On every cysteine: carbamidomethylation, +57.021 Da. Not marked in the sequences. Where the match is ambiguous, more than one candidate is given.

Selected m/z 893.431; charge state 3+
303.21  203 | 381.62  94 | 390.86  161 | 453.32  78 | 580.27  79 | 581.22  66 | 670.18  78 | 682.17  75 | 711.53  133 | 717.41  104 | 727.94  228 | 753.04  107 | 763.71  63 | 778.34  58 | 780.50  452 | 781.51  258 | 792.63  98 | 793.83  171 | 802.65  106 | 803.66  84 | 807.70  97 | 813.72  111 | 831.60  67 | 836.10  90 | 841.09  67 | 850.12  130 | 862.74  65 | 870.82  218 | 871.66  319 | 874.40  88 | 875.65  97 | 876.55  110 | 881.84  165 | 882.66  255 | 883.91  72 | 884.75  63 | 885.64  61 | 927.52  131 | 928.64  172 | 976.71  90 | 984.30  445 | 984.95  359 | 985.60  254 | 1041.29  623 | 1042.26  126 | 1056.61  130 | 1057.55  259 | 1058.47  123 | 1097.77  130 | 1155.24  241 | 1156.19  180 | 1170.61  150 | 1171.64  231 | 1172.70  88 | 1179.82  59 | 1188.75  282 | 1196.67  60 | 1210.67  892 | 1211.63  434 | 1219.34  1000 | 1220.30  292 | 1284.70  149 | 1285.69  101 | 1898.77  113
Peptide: IQQDLINIDATDSGGELDPHGADQR [99%]
Modified residues: none
Chemical formula: C110H176N34O44
Theoretical neutral mass: 2677.2580 Da
Bonds covered: 13 of 24
Taxon: Serendipita vermifera
Measured neutral mass: 2677.271 Da
Termini: one end was not made by the enzyme
Stretches of unproven order: I1-Q2, T11-D12, S13-E16, L17-D18, P19-D23, Q24-R25
Peak identities: y(2) 303.21 | y(7) 2+ 390.86 | b(5)-H2O 580.27 | y(13) 2+ 670.18 | b(6) 711.53 | y(15) 2+ 778.34 | y(7) 780.50 | y(7) 13C 781.51 | y(16) 2+ 813.72 | b(16) 2+ 836.10 | y(17) 2+ 870.82 | y(18) 2+ 927.52 | y(19) 2+ 984.30 | y(20) 2+ 1041.29 | y(21) 2+ 1097.77 | y(22) 2+ 1155.24 | b(23)-H2O 2+ 1179.82 | b(23) 2+ 1188.75 | y(23) 2+ 1219.34 | b(18) 1898.77

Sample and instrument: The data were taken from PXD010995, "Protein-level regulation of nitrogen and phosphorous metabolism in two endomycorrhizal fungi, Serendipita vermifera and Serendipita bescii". The sample under study is from Serendipita vermifera MAFF 305830. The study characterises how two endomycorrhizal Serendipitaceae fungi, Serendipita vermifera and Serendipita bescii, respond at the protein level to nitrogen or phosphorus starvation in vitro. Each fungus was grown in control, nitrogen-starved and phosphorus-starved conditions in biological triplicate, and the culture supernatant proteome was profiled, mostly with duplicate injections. Experimental condition: method: 2D LC-MS/MS, LTQ Orbitrap. Enzyme: trypsin. Fragments were measured at unit resolution, so match them within 0.5 m/z.